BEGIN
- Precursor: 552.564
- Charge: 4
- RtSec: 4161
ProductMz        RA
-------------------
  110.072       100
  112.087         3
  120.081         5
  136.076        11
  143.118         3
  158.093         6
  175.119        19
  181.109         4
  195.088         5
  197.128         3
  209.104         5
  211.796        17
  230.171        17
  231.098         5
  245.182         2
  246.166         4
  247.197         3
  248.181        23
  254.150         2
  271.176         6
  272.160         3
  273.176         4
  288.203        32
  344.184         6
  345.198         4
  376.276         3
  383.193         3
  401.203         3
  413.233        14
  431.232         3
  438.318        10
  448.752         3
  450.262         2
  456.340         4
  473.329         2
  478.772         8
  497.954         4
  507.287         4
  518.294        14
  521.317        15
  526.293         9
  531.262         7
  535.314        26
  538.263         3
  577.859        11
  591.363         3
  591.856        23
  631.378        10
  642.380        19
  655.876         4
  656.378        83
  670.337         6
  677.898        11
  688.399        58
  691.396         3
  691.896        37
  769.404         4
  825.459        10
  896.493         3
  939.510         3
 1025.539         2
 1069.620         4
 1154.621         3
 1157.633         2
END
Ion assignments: 110.072 [imm(H)], 112.087 [imm(R-NH3)], 158.093 [y1-NH3], 175.119 [y1], 181.109 [AH-CO internal], 195.088 [HG internal], 209.104 [AH internal], 230.171 [intact tag], 231.098 [TE internal], 254.150 [GIT-H2O internal], 271.176 [y2-NH3], 272.160 [GIT internal], 288.203 [y2], 344.184 [b4 2+], 345.198 [b1], 401.203 [GITE internal], 413.233 [y7 2+], 448.752 [y8 2+], 450.262 [b6 2+], 478.772 [b7 2+], 507.287 [b12 3+], 518.294 [y4], 526.293 [b13 3+], 531.262 [b3], 535.314 [b8 2+], 591.856 [b9 2+], 631.378 [y5], 656.378 [b10 2+], 670.337 [b4-NH3], 688.399 [y6], 691.896 [b11 2+], 769.404 [b5-NH3], 825.459 [y7], 896.493 [y8], 939.510 [b7-NH3], 1025.539 [y9], 1069.620 [b8]
Assignment: (tmt)-DADRVIGLLEAHGITEIR, confident, 99%
PTMs: a TMT 6/10/11-plex tag on the N-terminus
Molecular formula: C93[13C]4H164N27[15N]O30
Theoretical neutral mass: 2206.2273 Da
Matched intensity: 75%
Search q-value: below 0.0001
Protein: Septum site-determining protein MinD (Synpcc7942_0896, Q31PU3)
Location: 151-168
Taxon: Synechococcus elongatus
Order taken from the database: A2-D3, V5-I6, T15-E16

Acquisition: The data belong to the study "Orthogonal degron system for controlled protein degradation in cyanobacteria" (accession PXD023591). The analysed material came from Synechococcus elongatus PCC 7942 = FACHB-805. The study installs and optimizes an orthogonal degron system for inducible, controlled protein degradation in the cyanobacterium Synechococcus elongatus PCC 7942. Proteome-wide effects were assessed by TMT-labelled quantitative proteomics comparing uninduced cultures with cultures induced for 2 h and 4 h, three replicates each, all multiplexed in one run. The sample: strain: PCC 7942; method: TMT labelling, nanoLC-MS/MS Q Exactive HF-X, HCD DDA; mixed conditions: uninduced, 2 h induced, 4 h induced degron system (3 replicates each). The enzyme used for digestion was trypsin.